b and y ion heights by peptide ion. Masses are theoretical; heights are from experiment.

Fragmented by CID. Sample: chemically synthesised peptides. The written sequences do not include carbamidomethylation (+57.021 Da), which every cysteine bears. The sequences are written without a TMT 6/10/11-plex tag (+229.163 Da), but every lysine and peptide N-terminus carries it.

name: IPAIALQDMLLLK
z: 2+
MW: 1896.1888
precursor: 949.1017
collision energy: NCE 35
M/Z	rel. int.	Ion
343.254	47	b1
376.276	37	y1
440.307	3	b2
481.301	1	y6^2+
489.360	29	y2
511.344	11	b3
545.331	3	y7^2+
602.444	25	y3
624.428	16	b4
637.391	12	y9^2+
695.465	13	b5
715.528	13	y4
729.452	4	y11^2+
777.978	13	y12^2+
808.549	16	b6
846.568	46	y5
936.608	4	b7
961.595	18	y6
1051.635	25	b8
1089.654	17	y7
1182.675	9	b9
1202.738	16	y8
1273.775	29	y9
1295.760	11	b10
1386.859	5	y10
1408.844	13	b11
1521.928	18	b12
1554.949	100	y12
END

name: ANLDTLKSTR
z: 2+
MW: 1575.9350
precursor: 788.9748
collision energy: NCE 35
M/Z	rel. int.	Ion
276.167	1	y2
301.207	9	b1
363.199	3	y3
415.250	14	b2
467.798	16	y6^2+
525.311	1	y7^2+
528.334	9	b3
581.853	1	y8^2+
607.879	9	b7^2+
638.875	5	y9^2+
643.361	100	b4
651.395	5	b8^2+
701.919	15	b9^2+
720.457	6	y4
744.409	11	b5
833.541	5	y5
857.493	5	b6
934.588	98	y6
1049.615	16	y7
1162.699	7	y8
1214.751	5	b7
1276.742	12	y9
1301.783	2	b8
1402.831	10	b9
END

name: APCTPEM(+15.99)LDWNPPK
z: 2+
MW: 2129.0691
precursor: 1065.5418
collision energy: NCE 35
M/Z	rel. int.	Ion
301.207	2	b1
376.276	32	y1
473.328	12	y2
558.291	3	b3
570.381	100	y3
659.338	14	b4
684.424	18	y4
736.376	2	y10^2+
870.503	61	y5
885.434	10	b6
915.442	36	y13^2+
985.530	9	y6
1032.469	4	b7
1098.615	3	y7
1145.553	5	b8
1245.650	5	y8
1260.580	53	b9
1446.660	9	b10
1471.745	10	y10
1560.702	53	b11
1572.793	3	y11
1657.755	2	b12
1829.876	10	y13
END

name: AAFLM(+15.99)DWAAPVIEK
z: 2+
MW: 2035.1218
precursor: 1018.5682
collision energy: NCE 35
M/Z	rel. int.	Ion
301.207	1	b1
372.244	8	b2
376.276	3	y1
505.318	4	y2
519.313	23	b3
618.402	5	y3
632.397	16	b4
702.873	4	y10^2+
717.471	7	y4
759.415	7	y11^2+
779.432	10	b5
814.524	14	y5
832.950	4	y12^2+
868.468	14	y13^2+
885.561	100	y6
894.459	49	b6
956.598	47	y7
1080.539	16	b7
1142.677	55	y8
1151.576	31	b8
1222.613	6	b9
1257.704	14	y9
1319.666	4	b10
1404.740	7	y10
1418.734	1	b11
1517.823	5	y11
1531.818	2	b12
1664.892	5	y12
1735.929	3	y13
END

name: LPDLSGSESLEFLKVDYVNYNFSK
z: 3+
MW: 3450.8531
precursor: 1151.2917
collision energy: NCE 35
M/Z	rel. int.	Ion
343.254	6	b1
376.276	4	y1
463.308	5	y2
555.334	16	b3
610.376	5	y3
668.418	4	b4
689.846	1	y9^2+
724.419	7	y4
739.380	1	y10^2+
755.450	4	b5
812.472	2	b6
887.482	9	y5
899.504	3	b7
918.009	7	y11^2+
974.551	7	y12^2+
988.061	20	b14^2+
1001.525	17	y6
1028.546	8	b8
1037.595	18	b15^2+
1048.085	11	y13^2+
1095.109	48	b16^2+
1100.594	11	y7
1112.606	12	y14^2+
1115.578	40	b9
1169.148	3	y15^2+
1176.641	12	b17^2+
1212.664	14	y16^2+
1226.175	12	b18^2+
1228.662	3	b10
1263.657	41	y8
1283.196	3	b19^2+
1320.702	7	y18^2+
1349.212	7	y19^2+
1357.705	7	b11
1364.728	9	b20^2+
1378.684	17	y9
1392.729	12	y20^2+
1421.749	7	b21^2+
1449.271	54	y21^2+
1477.752	12	y10
1495.284	6	b22^2+
1504.773	4	b12
1538.800	4	b23^2+
1555.310	100	y23^2+
1617.857	5	b13
1835.010	3	y11
1948.094	1	y12
END

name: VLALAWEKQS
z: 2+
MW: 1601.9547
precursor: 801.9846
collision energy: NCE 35
M/Z	rel. int.	Ion
329.239	31	b1
442.323	44	b2
513.360	66	b3
591.366	39	y3
626.444	65	b4
685.434	71	b8^2+
697.481	71	b5
720.409	36	y4
749.463	100	b9^2+
883.560	17	b6
906.488	75	y5
977.525	83	y6
1012.603	34	b7
1090.609	48	y7
1161.646	49	y8
1274.731	55	y9
1369.861	1	b8
END

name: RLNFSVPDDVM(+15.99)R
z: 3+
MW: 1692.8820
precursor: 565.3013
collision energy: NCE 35
M/Z	rel. int.	Ion
374.668	13	y6^2+
421.223	27	y3
424.253	13	b5^2+
473.787	40	b6^2+
536.250	20	y4
579.827	33	b8^2+
637.341	100	b9^2+
686.875	7	b10^2+
748.329	20	y6
760.467	7	b4
END

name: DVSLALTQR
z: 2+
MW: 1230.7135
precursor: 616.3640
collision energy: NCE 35
M/Z	rel. int.	Ion
175.119	4	y1
303.178	4	y2
345.197	63	b1
351.219	1	y6^2+
404.225	7	y3
444.266	22	b2
517.309	11	y4
531.298	27	b3
588.346	22	y5
644.382	39	b4
701.430	14	y6
715.419	100	b5
788.462	50	y7
828.503	68	b6
887.531	61	y8
929.551	22	b7
1057.609	16	b8
END